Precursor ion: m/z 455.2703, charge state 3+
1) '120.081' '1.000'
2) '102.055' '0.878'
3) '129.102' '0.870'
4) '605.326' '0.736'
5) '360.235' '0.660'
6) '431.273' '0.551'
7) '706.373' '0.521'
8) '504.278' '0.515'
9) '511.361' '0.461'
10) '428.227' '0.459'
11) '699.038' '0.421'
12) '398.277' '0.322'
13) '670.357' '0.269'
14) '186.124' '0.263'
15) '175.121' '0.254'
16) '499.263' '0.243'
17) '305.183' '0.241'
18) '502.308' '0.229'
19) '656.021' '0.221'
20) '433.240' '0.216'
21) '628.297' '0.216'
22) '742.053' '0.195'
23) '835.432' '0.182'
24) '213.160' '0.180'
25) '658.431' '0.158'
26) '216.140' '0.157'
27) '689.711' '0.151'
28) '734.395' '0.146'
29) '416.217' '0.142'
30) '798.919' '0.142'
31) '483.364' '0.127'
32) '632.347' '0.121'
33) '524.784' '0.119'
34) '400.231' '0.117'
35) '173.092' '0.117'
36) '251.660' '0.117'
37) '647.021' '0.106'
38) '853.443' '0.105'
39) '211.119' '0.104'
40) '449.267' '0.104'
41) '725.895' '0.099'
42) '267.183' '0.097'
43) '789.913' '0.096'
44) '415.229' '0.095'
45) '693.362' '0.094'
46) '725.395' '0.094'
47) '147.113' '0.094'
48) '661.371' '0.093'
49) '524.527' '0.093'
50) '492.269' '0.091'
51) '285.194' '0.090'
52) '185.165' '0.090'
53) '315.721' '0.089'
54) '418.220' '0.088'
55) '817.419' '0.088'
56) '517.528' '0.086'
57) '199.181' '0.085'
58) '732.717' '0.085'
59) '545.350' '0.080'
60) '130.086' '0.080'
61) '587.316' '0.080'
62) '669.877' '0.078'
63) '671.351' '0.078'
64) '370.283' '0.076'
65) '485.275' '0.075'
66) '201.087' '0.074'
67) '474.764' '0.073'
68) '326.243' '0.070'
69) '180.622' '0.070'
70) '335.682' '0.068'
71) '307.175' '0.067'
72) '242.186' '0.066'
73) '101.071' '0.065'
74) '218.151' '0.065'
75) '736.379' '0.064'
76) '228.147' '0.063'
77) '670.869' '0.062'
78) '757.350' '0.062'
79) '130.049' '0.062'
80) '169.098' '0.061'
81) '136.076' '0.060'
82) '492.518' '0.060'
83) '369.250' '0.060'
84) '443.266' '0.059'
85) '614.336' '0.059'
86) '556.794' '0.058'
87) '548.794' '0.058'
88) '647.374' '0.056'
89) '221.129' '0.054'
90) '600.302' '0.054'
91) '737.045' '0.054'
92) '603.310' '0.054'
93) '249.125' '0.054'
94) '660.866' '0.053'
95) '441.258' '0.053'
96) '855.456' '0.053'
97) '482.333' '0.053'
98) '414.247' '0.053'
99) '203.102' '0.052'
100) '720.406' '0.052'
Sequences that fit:
1. GKVLIFTTAQSAK, 99%
Modifications: none; Monoisotopic mass: 1362.7871 Da; Mass error: +1.4 ppm; Explained intensity: 43%; Bond coverage: 11 of 12; Protein: Prepilin-type N-terminal cleavage/methylation domain-containing protein (Amuc_0394, B2UNC1); Residues: 202-214; Species: Akkermansia muciniphila; Measured neutral mass: 1362.789 Da; Order taken from the database: G1-K2
Peak annotations:
m/z 120.081: F immonium
m/z 129.102: y1-H2O+
m/z 605.326: y6+
m/z 706.373: y7+
m/z 504.278: y5+
m/z 511.361: b5+
m/z 398.277: b4+
m/z 186.124: b2+
m/z 305.183: y3+
m/z 433.240: y4+
m/z 835.432: y8-H2O+
m/z 658.431: b6+
m/z 416.217: y4-NH3+
m/z 483.364: a5+
m/z 853.443: y8+
m/z 449.267: parent-H2O+++
m/z 267.183: b3-H2O+
m/z 415.229: y4-H2O+
m/z 147.113: y1+
m/z 285.194: b3+
m/z 418.220: y8-H2O++
m/z 130.086: y1-NH3+
m/z 587.316: y6-H2O+
m/z 370.283: a4+
m/z 474.764: y9-H2O++
m/z 326.243: internal VLI
m/z 101.071: Q immonium
m/z 218.151: y2+
m/z 169.098: b2-NH3+

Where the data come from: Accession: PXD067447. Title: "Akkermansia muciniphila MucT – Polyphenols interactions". Sample from Akkermansia muciniphila ATCC BAA-835. Conditions of this sample: strain: MucT (ATCC BAA-835); material: cells; medium: basal medium; treatment: vehicle control; time: 12 h. Digestion of the proteins employed trypsin. Fragmentation: HCD; instrument: Orbitrap Exploris 480.